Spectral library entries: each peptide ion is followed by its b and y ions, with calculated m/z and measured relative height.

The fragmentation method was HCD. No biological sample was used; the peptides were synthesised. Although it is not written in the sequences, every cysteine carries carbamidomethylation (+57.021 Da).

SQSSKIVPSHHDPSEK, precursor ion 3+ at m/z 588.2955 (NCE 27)
147.113 8 y1
216.098 16 b2
276.155 2 y2
303.130 3 b3
356.667 6 y6(2+)
363.187 2 y3
425.196 5 y7(2+)
460.240 67 y4
517.239 13 y9(2+)
518.257 2 b5
526.280 6 b10(2+)
566.773 4 y10(2+)
575.267 3 y5
594.810 6 b11(2+)
623.315 5 y11(2+)
631.341 5 b6
652.323 100 b12(2+)
687.362 4 y12(2+)
712.326 12 y6
730.409 9 b7
730.878 9 y13(2+)
744.365 3 b14(2+)
774.394 34 y14(2+)
808.887 15 b15(2+)
849.385 2 y7
914.494 4 b9
1033.470 9 y9
1051.553 5 b10
1132.538 1 y10
1245.622 1 y11

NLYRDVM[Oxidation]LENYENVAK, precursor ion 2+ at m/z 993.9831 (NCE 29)
147.113 45 y1
218.150 100 y2
317.218 26 y3
391.198 19 b3
431.261 57 y4
632.803 43 b10(2+)
662.326 20 b5
714.335 51 b11(2+)
723.367 26 y6
761.394 21 b6
778.856 32 b12(2+)
835.878 29 b13(2+)
837.410 19 y7
885.412 92 b14(2+)
908.429 39 b7
966.453 28 y8
1021.514 36 b8
1150.556 71 b9
1264.599 60 b10
1427.662 22 b11
1556.705 36 b12
1670.748 28 b13
1769.816 40 b14

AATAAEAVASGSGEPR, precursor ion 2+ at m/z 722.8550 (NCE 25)
143.081 3 b2
175.119 27 y1
244.129 11 b3
272.172 36 y2
315.166 11 b4
386.203 18 b5
401.214 6 y3
458.236 10 y4
515.246 25 b6
530.257 3 y11(2+)
545.268 11 y5
565.775 8 y12(2+)
586.283 32 b7
602.289 42 y6
651.818 5 y14(2+)
685.352 25 b8
689.321 58 y7
756.389 13 b9
760.358 100 y8
843.421 9 b10
859.427 54 y9
930.464 49 y10
1044.496 3 b13
1059.506 37 y11
1130.544 33 y12
1173.538 5 b14
1201.581 10 y13